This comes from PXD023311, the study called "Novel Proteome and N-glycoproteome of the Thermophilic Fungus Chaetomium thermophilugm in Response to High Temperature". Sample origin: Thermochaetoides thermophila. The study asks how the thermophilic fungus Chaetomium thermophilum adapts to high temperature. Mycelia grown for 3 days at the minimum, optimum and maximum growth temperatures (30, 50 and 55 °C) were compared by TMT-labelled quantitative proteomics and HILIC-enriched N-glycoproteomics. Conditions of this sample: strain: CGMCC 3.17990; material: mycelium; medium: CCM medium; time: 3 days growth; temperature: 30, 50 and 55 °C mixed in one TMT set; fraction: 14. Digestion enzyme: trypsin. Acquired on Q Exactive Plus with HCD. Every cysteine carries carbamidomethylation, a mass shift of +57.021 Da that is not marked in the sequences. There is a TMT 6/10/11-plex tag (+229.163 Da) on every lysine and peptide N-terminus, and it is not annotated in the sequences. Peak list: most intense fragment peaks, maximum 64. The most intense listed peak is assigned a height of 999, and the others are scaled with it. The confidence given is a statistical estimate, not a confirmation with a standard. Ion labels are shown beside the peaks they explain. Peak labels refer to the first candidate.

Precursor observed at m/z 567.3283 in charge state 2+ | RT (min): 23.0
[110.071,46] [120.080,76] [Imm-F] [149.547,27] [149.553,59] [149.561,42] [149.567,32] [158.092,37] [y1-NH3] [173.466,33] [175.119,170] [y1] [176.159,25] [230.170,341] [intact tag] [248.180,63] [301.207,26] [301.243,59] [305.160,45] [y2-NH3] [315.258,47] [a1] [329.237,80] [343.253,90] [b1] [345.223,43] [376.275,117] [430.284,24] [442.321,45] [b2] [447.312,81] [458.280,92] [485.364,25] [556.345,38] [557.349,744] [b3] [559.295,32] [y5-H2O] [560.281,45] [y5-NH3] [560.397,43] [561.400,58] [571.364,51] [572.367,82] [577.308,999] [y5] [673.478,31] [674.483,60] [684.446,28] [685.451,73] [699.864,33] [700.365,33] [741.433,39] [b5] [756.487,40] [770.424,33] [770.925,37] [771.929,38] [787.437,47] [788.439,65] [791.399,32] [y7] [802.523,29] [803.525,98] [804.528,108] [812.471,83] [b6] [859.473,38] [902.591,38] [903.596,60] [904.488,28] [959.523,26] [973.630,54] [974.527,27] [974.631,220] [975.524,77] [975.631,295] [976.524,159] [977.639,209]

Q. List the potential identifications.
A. LVDPSAFR, probability 0.99

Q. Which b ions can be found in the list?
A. b1, b2, b3, b5 and b6.

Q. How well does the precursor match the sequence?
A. The error is -2.0 ppm relative to the theoretical m/z of 567.3295.